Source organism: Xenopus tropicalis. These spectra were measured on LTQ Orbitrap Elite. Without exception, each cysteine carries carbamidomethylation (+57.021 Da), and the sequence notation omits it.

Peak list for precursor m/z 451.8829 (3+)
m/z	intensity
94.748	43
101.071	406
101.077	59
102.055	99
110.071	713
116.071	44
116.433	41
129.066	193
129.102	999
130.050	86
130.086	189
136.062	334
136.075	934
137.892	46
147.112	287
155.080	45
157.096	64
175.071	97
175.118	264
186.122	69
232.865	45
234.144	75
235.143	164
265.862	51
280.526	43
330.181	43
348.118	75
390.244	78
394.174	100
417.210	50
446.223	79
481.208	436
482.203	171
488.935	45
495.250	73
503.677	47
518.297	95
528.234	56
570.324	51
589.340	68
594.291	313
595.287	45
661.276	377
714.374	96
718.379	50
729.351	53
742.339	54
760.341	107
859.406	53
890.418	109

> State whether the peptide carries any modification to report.
Nope.

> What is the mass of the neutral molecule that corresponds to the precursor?
(m/z − 1.00728) × 3 = 1352.627 Da.

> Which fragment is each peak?
147.112 (y1 +K), 234.144 (y2 +S), 394.174 (y3 +C), 481.208 (y4 +S), 594.291 (y5 +I), 186.122 (b2 +KG), 330.181 (b4 +SG), 417.210 (b5 +S), 661.276 (b7 +ED), 760.341 (b8 +V), 129.102 (y1-H2O), 130.086 (y1-NH3), 528.234 (b6-H2O), 742.339 (b8-H2O), 102.055 (immonium E), 482.203 (y4+i), 595.287 (y5+i)

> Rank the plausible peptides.
KGSGSEDVISCSK 99%

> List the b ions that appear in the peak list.
b2, b4, b5, b7 and b8.

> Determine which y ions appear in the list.
y1, y2, y3, y4 and y5.